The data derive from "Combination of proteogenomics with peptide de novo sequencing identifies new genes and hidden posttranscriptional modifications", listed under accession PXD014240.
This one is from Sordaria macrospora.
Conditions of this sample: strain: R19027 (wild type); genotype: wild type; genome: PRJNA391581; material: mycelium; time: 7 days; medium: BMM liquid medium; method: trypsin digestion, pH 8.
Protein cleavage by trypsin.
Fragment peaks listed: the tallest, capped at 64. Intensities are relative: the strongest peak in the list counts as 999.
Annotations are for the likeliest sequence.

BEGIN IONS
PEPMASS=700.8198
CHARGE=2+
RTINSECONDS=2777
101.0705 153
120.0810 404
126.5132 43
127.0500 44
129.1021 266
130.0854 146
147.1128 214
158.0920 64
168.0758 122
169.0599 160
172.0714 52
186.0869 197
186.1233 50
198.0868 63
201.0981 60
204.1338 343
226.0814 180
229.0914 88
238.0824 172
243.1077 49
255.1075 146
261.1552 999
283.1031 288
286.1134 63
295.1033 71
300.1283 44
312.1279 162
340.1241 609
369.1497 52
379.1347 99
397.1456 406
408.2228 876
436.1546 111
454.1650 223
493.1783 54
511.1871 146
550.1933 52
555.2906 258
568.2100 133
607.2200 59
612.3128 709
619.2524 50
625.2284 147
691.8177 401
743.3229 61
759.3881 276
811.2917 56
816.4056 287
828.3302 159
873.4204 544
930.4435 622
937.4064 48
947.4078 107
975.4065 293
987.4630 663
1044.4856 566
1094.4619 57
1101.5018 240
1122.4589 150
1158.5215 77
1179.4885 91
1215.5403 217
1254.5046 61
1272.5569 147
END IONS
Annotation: 147.1128 y1 +K, 204.1338 y2 +G, 261.1552 y3 +G, 408.2228 y4 +F, 555.2906 y5 +F, 612.3128 y6 +G, 759.3881 y7 +F, 816.4056 y8 +G, 873.4204 y9 +G, 930.4435 y10 +G, 987.4630 y11 +G, 1044.4856 y12 +G, 1101.5018 y13 +G, 1158.5215 y14 +G, 1215.5403 y15 +G, 1272.5569 y16 +G, 186.0869 b2 +QG, 243.1077 b3 +G, 300.1283 b4 +G, 129.1021 y1-H2O, 130.0854 y1-NH3, 186.1233 y2-H2O, 168.0758 b2-H2O, 169.0599 b2-NH3, 226.0814 b3-NH3, 283.1031 b4-NH3, 340.1241 b5-NH3, 397.1456 b6-NH3, 454.1650 b7-NH3, 511.1871 b8-NH3, 568.2100 b9-NH3, 625.2284 b10-NH3, 828.3302 b12-H2O, 975.4065 b13-H2O, 1122.4589 b14-H2O, 1179.4885 b15-H2O, 101.0705 a1, 158.0920 a2, 691.8177 p-H2O++, 172.0714 internal GGG, 229.0914 internal GGGG, 120.0810 imm(F)
Suggested sequence: QGGGGGGGGGFGFFGGK
Chance of being right: 99%
Also possible: none in contention
Chemical formula: C62H85N19O19
Mass error: -1.3 ppm
Explained intensity: 88%
Backbone bonds with an ion: 16 of 16
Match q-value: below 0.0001
Residues the ladder does not order: none